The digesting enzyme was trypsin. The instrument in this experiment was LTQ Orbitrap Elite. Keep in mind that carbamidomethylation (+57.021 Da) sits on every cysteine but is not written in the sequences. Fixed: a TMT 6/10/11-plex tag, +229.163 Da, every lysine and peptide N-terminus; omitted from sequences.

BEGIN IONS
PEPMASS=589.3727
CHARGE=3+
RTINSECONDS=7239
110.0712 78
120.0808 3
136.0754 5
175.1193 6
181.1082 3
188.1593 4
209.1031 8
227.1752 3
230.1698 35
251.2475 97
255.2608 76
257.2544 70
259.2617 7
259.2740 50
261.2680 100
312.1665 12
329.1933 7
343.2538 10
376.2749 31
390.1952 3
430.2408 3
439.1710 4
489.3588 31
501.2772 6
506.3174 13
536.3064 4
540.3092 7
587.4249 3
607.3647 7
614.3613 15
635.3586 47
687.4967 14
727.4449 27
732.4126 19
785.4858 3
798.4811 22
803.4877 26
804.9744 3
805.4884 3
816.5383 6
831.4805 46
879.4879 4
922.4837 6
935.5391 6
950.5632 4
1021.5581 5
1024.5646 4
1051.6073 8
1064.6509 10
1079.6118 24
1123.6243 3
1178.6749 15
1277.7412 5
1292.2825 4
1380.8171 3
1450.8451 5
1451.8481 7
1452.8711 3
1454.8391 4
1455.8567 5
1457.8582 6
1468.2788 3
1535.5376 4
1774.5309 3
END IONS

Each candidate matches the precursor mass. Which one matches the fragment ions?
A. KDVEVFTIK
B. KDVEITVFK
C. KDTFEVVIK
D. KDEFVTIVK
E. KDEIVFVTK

C
b and y ions matched: 5 for A, 3 for B, 11 for C, 4 for D and 3 for E.

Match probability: 99%
Marked peaks: 376.2749 (y_1), 489.3588 (y_2), 687.4967 (y_4), 816.5383 (y_5), 1064.6509 (y_7), 587.4249 (b_1), 950.5632 (b_4), 1079.6118 (b_5), 540.3092 (b_5²⁺), 1178.6749 (b_6), 1277.7412 (b_7), 785.4858 (b_3-H2O), 120.0808 (imm(F)), 230.1698 (whole tag)
Another precursor seems to contribute: LYEPVHAIIATPGR, 3+, precursor 589.34. Ions: 175.1193 (y_1), 329.1933 (y_3), 430.2408 (y_4), 501.2772 (y_5), 506.3174 (b_2), 614.3613 (y_6), 635.3586 (b_3), 727.4449 (y_7), 732.4126 (b_4), 798.4811 (y_8), 831.4805 (b_5), 935.5391 (y_9)